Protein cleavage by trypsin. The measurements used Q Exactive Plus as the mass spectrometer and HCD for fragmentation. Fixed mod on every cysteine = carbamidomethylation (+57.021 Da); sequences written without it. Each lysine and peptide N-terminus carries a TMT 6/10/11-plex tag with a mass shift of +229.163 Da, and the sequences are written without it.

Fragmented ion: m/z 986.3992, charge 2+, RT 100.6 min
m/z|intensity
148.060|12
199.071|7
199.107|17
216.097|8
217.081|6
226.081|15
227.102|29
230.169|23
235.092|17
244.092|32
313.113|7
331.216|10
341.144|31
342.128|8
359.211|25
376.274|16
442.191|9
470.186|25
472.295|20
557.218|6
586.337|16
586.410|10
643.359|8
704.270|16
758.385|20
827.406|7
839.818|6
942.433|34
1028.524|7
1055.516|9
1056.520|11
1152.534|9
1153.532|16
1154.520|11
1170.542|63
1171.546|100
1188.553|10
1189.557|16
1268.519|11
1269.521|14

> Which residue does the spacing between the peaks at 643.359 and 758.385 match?
That is a gap of 115.026, so it matches aspartate (D) (residue mass 115.027).

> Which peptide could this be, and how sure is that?
ELNGDS(ph)DLDPENESE
Probability: 99%

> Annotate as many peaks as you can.
y1 (148.060), y2-H2O (217.081), tag ion (230.169), y2 (235.092), a1 (331.216), int(PEN) (341.144), int(DPE) (342.128), b1 (359.211), int(PENE) (470.186), b2 (472.295), int(PENES) (557.218), b3 (586.337), b4 (643.359), y6 (704.270), b5 (758.385), b6-H3PO4 (827.406), b7-H3PO4 (942.433), b8-H3PO4 (1055.516), b8-H3PO4 M+1 (1056.520), b9-H3PO4 (1170.542), b9 (1268.519), b9 M+1 (1269.521)

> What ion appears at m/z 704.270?
m/z 704.270: y6, the last 6 residues (PENESE), charge 1+.

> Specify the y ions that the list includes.
y1, y2 and y6.

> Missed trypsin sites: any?
The peptide contains none.